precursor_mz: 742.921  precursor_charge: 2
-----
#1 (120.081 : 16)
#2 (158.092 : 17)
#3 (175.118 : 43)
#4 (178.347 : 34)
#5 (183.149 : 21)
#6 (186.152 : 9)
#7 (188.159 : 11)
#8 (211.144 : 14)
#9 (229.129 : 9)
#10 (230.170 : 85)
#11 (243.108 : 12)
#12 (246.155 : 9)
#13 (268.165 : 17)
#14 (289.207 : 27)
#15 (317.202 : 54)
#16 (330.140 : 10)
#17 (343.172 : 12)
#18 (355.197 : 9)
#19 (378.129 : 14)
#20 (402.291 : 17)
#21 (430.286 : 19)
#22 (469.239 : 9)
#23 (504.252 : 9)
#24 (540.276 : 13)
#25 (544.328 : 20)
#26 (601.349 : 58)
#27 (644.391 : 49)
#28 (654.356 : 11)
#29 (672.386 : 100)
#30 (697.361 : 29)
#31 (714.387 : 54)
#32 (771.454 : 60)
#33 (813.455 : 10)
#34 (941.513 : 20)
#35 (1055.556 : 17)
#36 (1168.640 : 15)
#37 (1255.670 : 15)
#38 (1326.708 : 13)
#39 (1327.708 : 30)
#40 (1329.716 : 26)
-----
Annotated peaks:
158.09	y(1)-NH3+
175.12	y(1)+
183.15	int(PL-CO)
211.14	int(PL)
229.13	y(2)-NH3+
230.17	tag ion
243.11	int(NGA)
246.16	y(2)+
268.17	int(AVP)
289.21	a(1)+
317.20	b(1)+
330.14	int(GSNA)
343.17	y(3)-NH3+
355.20	int(PLGS)
402.29	a(2)+
430.29	b(2)+
469.24	int(PLGSN)
504.25	y(5)+
540.28	int(PLGSNA)
544.33	b(3)+
601.35	b(4)+
644.39	a(5)+
672.39	b(5)+
697.36	y(7)-NH3+
714.39	y(7)+
771.45	b(6)+
813.46	y(8)+
941.51	y(10)+
1055.56	y(11)+
1168.64	y(12)+
Sequence: (+229.16)-SLNGAVPLGSNAR
Conf.: near certain, 99%
Next best: none
Calculated mass: 1483.8310 Da | Intensity explained: 82% | Backbone bonds with an ion: 9 of 12 | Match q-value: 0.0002 | Protein's organism: Homo sapiens | Neutral mass: 1483.827 Da | Order not fixed by the main ion series: P7-L8, G9-N11

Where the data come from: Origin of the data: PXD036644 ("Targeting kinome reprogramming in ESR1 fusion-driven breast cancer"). Species in the dataset: Homo sapiens and Mus musculus. Conditions of this sample: material: patient-derived xenograft tumor; clinical group: ER-positive breast cancer; fraction: 05. The digest was prepared with trypsin. Instrument and fragmentation method: LTQ Orbitrap, HCD.